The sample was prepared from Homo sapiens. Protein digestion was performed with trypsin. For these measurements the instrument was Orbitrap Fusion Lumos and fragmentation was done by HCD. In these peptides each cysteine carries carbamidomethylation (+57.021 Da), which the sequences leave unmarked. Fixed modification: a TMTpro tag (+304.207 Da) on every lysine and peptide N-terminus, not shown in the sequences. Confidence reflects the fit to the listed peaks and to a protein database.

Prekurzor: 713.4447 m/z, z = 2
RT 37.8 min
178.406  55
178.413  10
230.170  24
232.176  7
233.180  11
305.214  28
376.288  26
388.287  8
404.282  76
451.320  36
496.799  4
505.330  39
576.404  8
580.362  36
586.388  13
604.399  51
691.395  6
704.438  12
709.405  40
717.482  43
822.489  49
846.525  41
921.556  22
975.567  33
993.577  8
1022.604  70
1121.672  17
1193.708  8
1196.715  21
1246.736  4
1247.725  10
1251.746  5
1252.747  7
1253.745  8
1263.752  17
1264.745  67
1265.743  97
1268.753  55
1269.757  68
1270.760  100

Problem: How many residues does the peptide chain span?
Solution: Its length is 7 residues.

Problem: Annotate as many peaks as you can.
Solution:
| m/z | ion |
|---|---|
| 451.320 | y1 +K |
| 580.362 | y2 +E |
| 709.405 | y3 +E |
| 822.489 | y4 +L |
| 921.556 | y5 +V |
| 1022.604 | y6 +T |
| 404.282 | b1 +V |
| 505.330 | b2 +T |
| 604.399 | b3 +V |
| 717.482 | b4 +L |
| 846.525 | b5 +E |
| 975.567 | b6 +E |
| 691.395 | y3-18 |
| 586.388 | b3-18 |
| 376.288 | a1 |
| 576.404 | a3 |
| 704.438 | precursor-18^2 |
| 305.214 | whole tag |

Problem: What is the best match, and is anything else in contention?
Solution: VTVLEEK
Estimated confidence: 99%